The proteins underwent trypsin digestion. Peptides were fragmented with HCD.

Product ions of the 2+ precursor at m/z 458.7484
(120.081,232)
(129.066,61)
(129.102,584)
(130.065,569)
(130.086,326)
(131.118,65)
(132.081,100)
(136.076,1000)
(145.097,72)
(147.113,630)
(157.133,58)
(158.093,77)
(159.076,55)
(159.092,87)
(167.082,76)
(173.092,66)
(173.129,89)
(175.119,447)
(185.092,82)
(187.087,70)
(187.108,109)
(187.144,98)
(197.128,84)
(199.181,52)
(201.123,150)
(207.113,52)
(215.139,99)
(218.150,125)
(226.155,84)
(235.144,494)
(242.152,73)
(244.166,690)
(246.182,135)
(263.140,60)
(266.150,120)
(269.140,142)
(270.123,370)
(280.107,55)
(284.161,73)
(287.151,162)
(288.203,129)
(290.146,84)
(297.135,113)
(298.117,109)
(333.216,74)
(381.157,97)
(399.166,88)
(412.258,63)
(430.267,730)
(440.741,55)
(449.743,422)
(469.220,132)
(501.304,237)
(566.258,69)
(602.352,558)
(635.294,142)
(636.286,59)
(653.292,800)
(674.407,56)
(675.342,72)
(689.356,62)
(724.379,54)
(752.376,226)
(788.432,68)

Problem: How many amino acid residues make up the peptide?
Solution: It contains 8 residues.

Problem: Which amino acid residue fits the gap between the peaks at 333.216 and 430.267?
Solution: Spacing 97.051 -> proline (P), residue mass 97.053.

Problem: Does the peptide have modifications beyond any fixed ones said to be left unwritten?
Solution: No.

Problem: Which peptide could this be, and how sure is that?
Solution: QWTAPSVK [secure, 99%]

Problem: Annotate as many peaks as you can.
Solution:
- y1-H2O, 129.10
- y1-NH3, 130.09
- int. TA-CO, 145.10
- y1, 147.11
- imm(W), 159.09
- int. PS-H2O, 167.08
- int. TA, 173.09
- int. PS, 185.09
- int. SV, 187.11
- y5-H2O^2, 242.15
- y2, 246.18
- int. PSV-H2O, 266.15
- int. PSV, 284.16
- a2, 287.15
- b2-H2O, 297.14
- b2-NH3, 298.12
- y3, 333.22
- b3-NH3, 399.17
- y4-H2O, 412.26
- y4, 430.27
- precursor-H2O^2, 449.74
- b4-H2O, 469.22
- y5, 501.30
- y6, 602.35
- b7-H2O, 752.38
- y7, 788.43

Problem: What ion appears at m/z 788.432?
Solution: m/z 788.432 is y7: the last 7 residues (WTAPSVK), charge 1+.

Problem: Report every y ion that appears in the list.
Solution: y1, y2, y3, y4, y5, y6 and y7.